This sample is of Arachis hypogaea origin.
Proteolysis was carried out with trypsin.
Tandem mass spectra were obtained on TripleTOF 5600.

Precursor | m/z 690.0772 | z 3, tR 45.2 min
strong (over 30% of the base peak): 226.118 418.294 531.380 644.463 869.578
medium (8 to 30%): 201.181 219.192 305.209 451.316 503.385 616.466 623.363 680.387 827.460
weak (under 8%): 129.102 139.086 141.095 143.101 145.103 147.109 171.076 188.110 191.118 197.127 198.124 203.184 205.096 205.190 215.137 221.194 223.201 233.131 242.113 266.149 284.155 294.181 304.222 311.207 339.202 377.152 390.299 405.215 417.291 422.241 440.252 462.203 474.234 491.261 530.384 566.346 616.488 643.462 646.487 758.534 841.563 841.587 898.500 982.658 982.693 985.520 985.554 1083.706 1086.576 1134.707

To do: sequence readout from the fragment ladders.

The precursor is at m/z 690.0772, its charge is 3+, and its neutral mass is 2067.210 Da.

y series, reading in from the C-terminus, initial value water plus a proton (19.018):
y1 451.316: +432.298 = K(+304.21)
y2 566.346: +115.030 = D
y3 623.363: +57.017 = G
y4 680.387: +57.024 = G
y5 827.460: +147.073 = F
y6 898.500: +71.040 = A
y7 985.520: +87.020 = S
y8 1086.576: +101.056 = T
Whole peptide (MH+) minus the last y ion: 981.64 = an unread stretch

From a start of one proton (1.007), the b ions read from the N-terminal end:
b1 418.294: +417.287 = L/I with the terminal +304.21
b2 531.380: +113.086 = L/I
b3 644.463: +113.083 = L/I
b5 869.578: +225.115 = a gap (could be P + Q, in either order)
b6 982.658: +113.080 = L/I
b7 1083.706: +101.048 = T

Reading, N- to C-terminus: (+304.21)-LLL[225.115]LTSAFGGDK(+304.21) (unresolved stretches are given as masses). L stands for leucine or isoleucine, which have the same mass.

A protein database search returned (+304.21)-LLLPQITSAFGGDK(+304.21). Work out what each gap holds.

Gap 225.115 -> PQ (225.111)
Peptide mass: 2067.219 Da (calculated).

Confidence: 99%
Peaks accounted for: 197.127 internal IT-H2O; 198.124 internal PQ-CO; 205.096 internal FG; 215.137 internal IT; 226.118 internal PQ; 339.202 internal LPQ; 390.299 a1; 418.294 b1; 440.252 internal PQIT; 451.316 y1; 503.385 a2; 531.380 b2; 566.346 y2; 616.466 a3; 623.363 y3; 644.463 b3; 680.387 y4; 827.460 y5; 869.578 b5; 898.500 y6; 982.658 b6; 985.520 y7; 1083.706 b7; 1086.576 y8